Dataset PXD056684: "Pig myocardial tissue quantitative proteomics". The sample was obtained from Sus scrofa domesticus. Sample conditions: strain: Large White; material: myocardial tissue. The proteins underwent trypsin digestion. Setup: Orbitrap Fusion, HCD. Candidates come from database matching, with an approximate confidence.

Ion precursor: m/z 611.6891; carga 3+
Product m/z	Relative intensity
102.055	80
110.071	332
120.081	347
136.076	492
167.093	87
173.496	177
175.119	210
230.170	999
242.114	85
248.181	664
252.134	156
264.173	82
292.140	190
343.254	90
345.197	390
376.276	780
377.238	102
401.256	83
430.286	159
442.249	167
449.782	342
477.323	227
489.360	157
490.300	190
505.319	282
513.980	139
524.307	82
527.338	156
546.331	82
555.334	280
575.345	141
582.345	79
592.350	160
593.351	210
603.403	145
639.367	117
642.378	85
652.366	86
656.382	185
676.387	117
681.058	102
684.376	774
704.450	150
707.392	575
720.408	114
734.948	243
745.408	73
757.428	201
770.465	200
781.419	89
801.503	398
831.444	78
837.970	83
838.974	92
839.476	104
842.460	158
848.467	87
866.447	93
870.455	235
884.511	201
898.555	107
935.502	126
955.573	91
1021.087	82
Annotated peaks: 376.276 [y1], 489.360 [y2], 603.403 [y3], 704.450 [y4], 801.503 [y5], 401.256 [y5²⁺], 898.555 [y6], 449.782 [y6²⁺], 955.573 [y7], 575.345 [y9²⁺], 345.197 [b1], 442.249 [b2], 555.334 [b3], 684.376 [b4], 935.502 [b7], 527.338 [a3], 656.382 [a4], 252.134 [int PPG], 102.055 [imm E], 230.170 [whole tag]
Proposed sequence: [+229.1629]-DPIEPPGPPTNLK[+229.1629]
Confidence: 0.99
Other contenders: none in contention
Modifications: a TMT 6/10/11-plex tag on the N-terminus and a TMT 6/10/11-plex tag on K13 | Error: +0.3 ppm | Explained intensity: 43% | Cleavages seen: 11 of 12 | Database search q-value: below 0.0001 | Neutral mass: 1832.045 Da
Another precursor seems to contribute: [+229.1629]-SLYNYIQQDTK[+229.1629] [z=3] - 430.286 [b2], 477.323 [y2], 592.350 [y3], 593.351 [b3], 707.392 [b4], 720.408 [y4], 848.467 [y5], 870.455 [b5]